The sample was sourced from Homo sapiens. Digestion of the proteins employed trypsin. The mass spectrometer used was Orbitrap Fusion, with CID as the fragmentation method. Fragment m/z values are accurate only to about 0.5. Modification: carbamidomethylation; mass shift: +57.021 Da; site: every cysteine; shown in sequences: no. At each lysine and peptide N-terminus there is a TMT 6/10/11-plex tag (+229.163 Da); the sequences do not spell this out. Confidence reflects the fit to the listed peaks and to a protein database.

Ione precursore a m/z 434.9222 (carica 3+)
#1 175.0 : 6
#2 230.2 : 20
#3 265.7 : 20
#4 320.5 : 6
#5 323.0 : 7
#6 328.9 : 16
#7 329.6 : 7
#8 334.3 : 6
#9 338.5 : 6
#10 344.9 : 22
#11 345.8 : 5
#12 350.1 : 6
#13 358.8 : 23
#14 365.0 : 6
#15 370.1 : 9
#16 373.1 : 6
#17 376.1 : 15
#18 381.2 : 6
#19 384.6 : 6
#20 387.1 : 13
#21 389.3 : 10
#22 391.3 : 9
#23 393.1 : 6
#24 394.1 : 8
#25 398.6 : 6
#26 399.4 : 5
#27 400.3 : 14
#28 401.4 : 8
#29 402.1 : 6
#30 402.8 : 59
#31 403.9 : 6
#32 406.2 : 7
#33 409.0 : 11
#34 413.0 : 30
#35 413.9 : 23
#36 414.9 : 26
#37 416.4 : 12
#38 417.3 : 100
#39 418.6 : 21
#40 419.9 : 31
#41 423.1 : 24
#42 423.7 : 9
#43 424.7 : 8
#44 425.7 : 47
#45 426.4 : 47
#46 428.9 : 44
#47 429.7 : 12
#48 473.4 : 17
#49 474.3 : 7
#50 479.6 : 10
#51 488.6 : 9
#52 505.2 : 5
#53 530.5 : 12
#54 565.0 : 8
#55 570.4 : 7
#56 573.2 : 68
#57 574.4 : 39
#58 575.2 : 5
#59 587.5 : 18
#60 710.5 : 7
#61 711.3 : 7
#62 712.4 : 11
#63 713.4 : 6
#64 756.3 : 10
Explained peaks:
y2-NH3: 416.4
b3^2 or y3^2: 265.7
y5^2 or b5^2: 358.8
y6^2 or b6^2: 387.1
y3 or b3: 530.5
y4 or b4: 587.5
Top candidate: SGRGEGPGK [95%]
Modified residues: only the fixed ones
Chemical formula: C49[13C]8H97N15[15N]2O17
Theoretical neutral mass: 1301.7457 Da
Precursor error: -0.7 ppm
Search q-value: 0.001
Taxon: Homo sapiens
Observed mass: 1301.745 Da